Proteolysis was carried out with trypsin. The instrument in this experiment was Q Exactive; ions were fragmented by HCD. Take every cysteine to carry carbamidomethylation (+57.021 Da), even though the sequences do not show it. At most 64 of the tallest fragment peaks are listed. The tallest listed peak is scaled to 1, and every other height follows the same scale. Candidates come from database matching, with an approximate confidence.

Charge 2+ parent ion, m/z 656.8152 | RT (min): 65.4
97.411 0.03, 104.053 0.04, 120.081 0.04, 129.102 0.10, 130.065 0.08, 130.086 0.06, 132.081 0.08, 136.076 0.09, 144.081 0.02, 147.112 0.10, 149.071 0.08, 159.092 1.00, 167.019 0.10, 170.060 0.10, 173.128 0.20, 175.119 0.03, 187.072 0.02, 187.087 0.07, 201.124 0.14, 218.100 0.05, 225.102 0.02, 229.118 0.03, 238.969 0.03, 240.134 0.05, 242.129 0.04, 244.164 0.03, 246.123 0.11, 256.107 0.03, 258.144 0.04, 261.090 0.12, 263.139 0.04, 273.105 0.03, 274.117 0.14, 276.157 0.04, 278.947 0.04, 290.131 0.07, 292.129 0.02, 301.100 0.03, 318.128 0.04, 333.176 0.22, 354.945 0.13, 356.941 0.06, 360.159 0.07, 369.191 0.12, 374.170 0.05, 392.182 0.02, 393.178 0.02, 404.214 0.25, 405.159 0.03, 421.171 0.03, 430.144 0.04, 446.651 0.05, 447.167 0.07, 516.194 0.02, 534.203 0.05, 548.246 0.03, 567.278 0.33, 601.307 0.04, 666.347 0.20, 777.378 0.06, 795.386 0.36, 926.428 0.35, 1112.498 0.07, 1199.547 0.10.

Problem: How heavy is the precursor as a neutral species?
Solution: 1311.616 Da [(m/z − 1.00728) × 2].

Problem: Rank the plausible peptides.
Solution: ISWMEVYAGEK
Confidence: almost certain

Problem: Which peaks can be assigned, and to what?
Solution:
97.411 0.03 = unassigned, 104.053 0.04 = immonium M, 120.081 0.04 = unassigned, 129.102 0.10 = y1-18, 130.065 0.08 = unassigned, 130.086 0.06 = y1-17, 132.081 0.08 = unassigned, 136.076 0.09 = immonium Y, 144.081 0.02 = unassigned, 147.112 0.10 = y1, 149.071 0.08 = unassigned, 159.092 1.00 = immonium W, 167.019 0.10 = unassigned, 170.060 0.10 = unassigned, 173.128 0.20 = a2, 175.119 0.03 = unassigned, 187.072 0.02 = internal GE, 187.087 0.07 = unassigned, 201.124 0.14 = b2, 218.100 0.05 = unassigned, 225.102 0.02 = unassigned, 229.118 0.03 = internal EV, 238.969 0.03 = unassigned, 240.134 0.05 = unassigned, 242.129 0.04 = unassigned, 244.164 0.03 = unassigned, 246.123 0.11 = internal SW-28, 256.107 0.03 = internal SW-18, 258.144 0.04 = y2-18, 261.090 0.12 = internal ME, 263.139 0.04 = internal VY, 273.105 0.03 = unassigned, 274.117 0.14 = internal SW, 276.157 0.04 = y2, 278.947 0.04 = unassigned, 290.131 0.07 = internal WM-28, 292.129 0.02 = internal YAG, 301.100 0.03 = unassigned, 318.128 0.04 = internal WM, 333.176 0.22 = y3, 354.945 0.13 = unassigned, 356.941 0.06 = unassigned, 360.159 0.07 = internal MEV, 369.191 0.12 = b3-18, 374.170 0.05 = internal EVY-18, 392.182 0.02 = internal EVY, 393.178 0.02 = unassigned, 404.214 0.25 = y4, 405.159 0.03 = internal SWM, 421.171 0.03 = internal YAGE, 430.144 0.04 = unassigned, 446.651 0.05 = unassigned, 447.167 0.07 = internal WME, 516.194 0.02 = unassigned, 534.203 0.05 = internal SWME, 548.246 0.03 = y9-17^2, 567.278 0.33 = y5, 601.307 0.04 = unassigned, 666.347 0.20 = y6, 777.378 0.06 = y7-18, 795.386 0.36 = y7, 926.428 0.35 = y8, 1112.498 0.07 = y9, 1199.547 0.10 = y10.

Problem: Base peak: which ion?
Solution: m/z 159.092 represents immonium W, namely the immonium ion of tryptophan.

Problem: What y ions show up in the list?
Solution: y1, y2, y3, y4, y5, y6, y7, y8, y9 and y10.